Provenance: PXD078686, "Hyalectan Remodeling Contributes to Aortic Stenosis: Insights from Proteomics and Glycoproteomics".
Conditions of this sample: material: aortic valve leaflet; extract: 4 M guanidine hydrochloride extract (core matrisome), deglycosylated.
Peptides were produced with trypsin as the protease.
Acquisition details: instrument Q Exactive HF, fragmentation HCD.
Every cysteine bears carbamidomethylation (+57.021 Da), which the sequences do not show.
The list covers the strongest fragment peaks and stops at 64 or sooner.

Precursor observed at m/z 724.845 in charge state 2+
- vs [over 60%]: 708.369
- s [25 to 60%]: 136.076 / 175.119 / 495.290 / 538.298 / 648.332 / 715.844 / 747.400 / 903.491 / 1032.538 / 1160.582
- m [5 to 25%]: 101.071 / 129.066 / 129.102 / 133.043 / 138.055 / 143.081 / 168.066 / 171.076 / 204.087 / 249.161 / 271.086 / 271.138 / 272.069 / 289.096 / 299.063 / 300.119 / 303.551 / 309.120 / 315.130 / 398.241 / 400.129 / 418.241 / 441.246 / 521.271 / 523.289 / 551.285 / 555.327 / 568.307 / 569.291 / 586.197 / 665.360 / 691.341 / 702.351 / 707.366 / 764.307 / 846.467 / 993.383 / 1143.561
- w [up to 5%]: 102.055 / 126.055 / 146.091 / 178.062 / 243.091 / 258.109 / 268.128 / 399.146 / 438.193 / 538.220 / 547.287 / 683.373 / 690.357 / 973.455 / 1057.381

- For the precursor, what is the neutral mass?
  M = (m/z − 1.00728) × 2 = 1447.675 Da.

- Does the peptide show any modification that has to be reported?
  Modifications to report: none.

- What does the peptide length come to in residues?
  It contains 13 residues.

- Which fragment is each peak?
    101.071 a1
  102.055 imm. E
  133.043 imm. C(cam)
  175.119 y1
  258.109 internal QE
  271.086 b2-H2O
  272.069 b2-NH3
  289.096 b2
  315.130 internal QEG
  399.146 b3-H2O
  400.129 b3-NH3
  418.241 y4
  547.287 y5
  586.197 b5-NH3
  648.332 y6
  715.844 precursor-H2O^2+
  747.400 y7
  846.467 y8
  903.491 y9
  1032.538 y10
  1143.561 y11-NH3
  1160.582 y11

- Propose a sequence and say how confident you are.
  QCQEGVVTESGVR, almost certain

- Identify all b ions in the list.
  b2.